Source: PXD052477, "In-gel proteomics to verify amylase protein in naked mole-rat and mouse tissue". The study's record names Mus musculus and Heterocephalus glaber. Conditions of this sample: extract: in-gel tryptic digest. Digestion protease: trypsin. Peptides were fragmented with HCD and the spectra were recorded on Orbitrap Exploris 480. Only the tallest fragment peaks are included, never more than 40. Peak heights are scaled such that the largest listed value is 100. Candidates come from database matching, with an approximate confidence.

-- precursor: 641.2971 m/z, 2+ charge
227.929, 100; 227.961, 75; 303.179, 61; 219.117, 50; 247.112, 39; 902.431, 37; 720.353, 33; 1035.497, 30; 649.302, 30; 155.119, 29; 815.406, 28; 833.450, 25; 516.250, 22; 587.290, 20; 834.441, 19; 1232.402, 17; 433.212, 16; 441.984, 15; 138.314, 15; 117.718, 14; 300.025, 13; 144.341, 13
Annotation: [(303.179, "y2 +QR"), (649.302, "y5 +GAW[Dioxidation]"), (720.353, "y6 +A"), (1035.497, "y9 +SDI"), (247.112, "b2 +M[Oxidation]V"), (219.117, "a2")]
Rank 1: M[Oxidation]VSDIAGAW[Dioxidation]QR
Reliability: toss-up, 40%
Neutral mass: 1280.580 Da